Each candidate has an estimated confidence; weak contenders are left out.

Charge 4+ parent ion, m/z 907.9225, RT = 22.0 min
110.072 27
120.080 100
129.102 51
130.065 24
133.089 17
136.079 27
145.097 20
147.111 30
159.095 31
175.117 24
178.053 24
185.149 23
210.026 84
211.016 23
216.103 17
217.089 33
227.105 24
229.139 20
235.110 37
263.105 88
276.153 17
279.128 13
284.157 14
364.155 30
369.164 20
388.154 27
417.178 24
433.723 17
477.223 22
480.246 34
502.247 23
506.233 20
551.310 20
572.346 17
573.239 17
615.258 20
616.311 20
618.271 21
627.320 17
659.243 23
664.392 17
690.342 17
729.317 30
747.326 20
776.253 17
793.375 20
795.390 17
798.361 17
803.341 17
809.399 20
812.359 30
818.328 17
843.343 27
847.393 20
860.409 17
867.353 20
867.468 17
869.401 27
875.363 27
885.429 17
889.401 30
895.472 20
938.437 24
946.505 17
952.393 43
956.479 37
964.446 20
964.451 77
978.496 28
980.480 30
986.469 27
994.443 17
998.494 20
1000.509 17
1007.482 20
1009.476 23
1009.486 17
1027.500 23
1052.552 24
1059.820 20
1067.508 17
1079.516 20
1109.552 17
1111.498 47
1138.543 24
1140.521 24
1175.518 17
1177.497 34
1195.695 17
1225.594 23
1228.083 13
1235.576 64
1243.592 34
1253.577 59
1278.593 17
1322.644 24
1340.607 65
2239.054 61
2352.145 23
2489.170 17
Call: FDTANSQFTQHLPEFKNPWSDENSTQEFKR 0.99
Elemental formula: C161H230N44O53; Calculated monoisotopic mass: 3627.6655 Da; Backbone bonds with an ion: 15 of 29
Interpreted peaks: [(110.072, "H immonium"), (120.080, "F immonium"), (159.095, "W immonium"), (175.117, "y1"), (235.110, "a2"), (263.105, "b2"), (364.155, "b3"), (417.178, "b4-H2O"), (616.311, "int(PEFKN)"), (812.359, "y13^2+"), (860.409, "y14-H2O^2+"), (869.401, "y14^2+"), (895.472, "y7"), (994.443, "b9-H2O"), (998.494, "y24^3+"), (1009.486, "y8"), (1027.500, "y25^3+"), (1111.498, "y18-NH3^2+"), (1138.543, "y9"), (1140.521, "b10"), (1235.576, "y10-H2O"), (1253.577, "y10"), (1340.607, "y11"), (2239.054, "y18"), (2352.145, "y19"), (2489.170, "y20")]

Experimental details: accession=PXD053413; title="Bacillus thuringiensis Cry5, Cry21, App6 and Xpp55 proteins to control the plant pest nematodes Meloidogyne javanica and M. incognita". Material from Bacillus thuringiensis was analysed. The study tested the toxicity of Bacillus thuringiensis crystal proteins (Cry5, Cry21, App6, Xpp55) against the root-knot nematodes Meloidogyne javanica and M. incognita, in vitro and in planta with wild Bt strains. A single proteomic run was acquired, probably to identify the crystal proteins of a Bt strain. Proteolysis: trypsin. Acquisition was done on TripleTOF 6600.